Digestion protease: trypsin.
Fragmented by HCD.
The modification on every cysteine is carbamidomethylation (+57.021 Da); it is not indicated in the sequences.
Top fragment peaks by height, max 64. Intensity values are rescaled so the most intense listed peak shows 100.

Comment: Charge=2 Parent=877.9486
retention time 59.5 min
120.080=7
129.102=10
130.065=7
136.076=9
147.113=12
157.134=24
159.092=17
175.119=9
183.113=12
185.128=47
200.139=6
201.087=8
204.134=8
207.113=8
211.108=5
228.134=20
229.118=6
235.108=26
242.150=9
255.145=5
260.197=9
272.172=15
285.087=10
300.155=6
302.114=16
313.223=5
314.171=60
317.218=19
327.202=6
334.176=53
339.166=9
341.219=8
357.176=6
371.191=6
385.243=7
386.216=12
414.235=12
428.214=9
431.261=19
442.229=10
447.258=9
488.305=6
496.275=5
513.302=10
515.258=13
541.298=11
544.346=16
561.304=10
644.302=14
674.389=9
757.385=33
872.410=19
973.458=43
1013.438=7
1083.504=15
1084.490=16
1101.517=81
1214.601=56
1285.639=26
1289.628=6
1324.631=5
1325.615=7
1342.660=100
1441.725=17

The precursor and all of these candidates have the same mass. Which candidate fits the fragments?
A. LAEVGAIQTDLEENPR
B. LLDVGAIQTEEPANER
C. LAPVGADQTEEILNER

A, which is LAEVGAIQTDLEENPR. Tally of matched b and y ions: 16 for A, 1 for B and 2 for C.

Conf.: 99%
Fragment annotation:
* 157.134 = a2
* 175.119 = y1
* 185.128 = b2
* 201.087 = int. AE
* 211.108 = int. EV-H2O
* 228.134 = int. VGA
* 229.118 = int. EV
* 242.150 = int. IQ
* 255.145 = y2-NH3
* 272.172 = y2
* 300.155 = int. AEV
* 314.171 = b3
* 341.219 = int. VGAI
* 357.176 = int. AEVG
* 386.216 = y3
* 414.235 = int. AIQT
* 513.302 = a6
* 515.258 = y4
* 541.298 = b6
* 644.302 = y5
* 757.385 = y6
* 872.410 = y7
* 973.458 = y8
* 1083.504 = y9-H2O
* 1084.490 = y9-NH3
* 1101.517 = y9
* 1214.601 = y10
* 1285.639 = y11
* 1342.660 = y12
* 1441.725 = y13